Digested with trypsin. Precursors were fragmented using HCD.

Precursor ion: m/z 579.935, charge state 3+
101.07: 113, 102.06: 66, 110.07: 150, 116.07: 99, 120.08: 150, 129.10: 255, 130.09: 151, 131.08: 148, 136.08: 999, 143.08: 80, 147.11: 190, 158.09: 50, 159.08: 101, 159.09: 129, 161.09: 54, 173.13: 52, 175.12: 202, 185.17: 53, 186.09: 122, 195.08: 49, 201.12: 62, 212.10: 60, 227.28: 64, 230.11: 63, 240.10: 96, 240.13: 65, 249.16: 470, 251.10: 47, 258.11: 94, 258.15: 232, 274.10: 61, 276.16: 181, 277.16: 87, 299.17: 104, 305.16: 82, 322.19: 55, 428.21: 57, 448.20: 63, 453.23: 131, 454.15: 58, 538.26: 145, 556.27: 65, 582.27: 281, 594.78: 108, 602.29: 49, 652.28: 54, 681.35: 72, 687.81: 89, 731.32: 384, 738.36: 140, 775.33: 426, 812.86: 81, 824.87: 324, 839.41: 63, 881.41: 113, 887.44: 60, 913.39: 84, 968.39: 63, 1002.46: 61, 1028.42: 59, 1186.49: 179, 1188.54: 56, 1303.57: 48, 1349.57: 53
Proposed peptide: LYSADWDRPWGDEK, probability 99%
Monoisotopic mass: 1736.7794 Da
Cleavages seen: 10 of 13
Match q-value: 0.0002
Precursor neutral mass: 1736.783 Da
Marked peaks:
147.11	y(1)
276.16	y(2)
448.20	y(4)
887.44	y(7)
1002.46	y(8)
1188.54	y(9)
594.78	y(9)^2+
1303.57	y(10)
687.81	y(11)^2+
812.86	y(13)^2+
277.16	b(2)
129.10	y(1)-18
130.09	y(1)-17
258.15	y(2)-18
249.16	a(2)
131.08	SA-28 internal
159.08	SA internal
251.10	YS internal
274.10	SAD internal
102.06	Imm-E
136.08	Imm-Y
159.09	Imm-W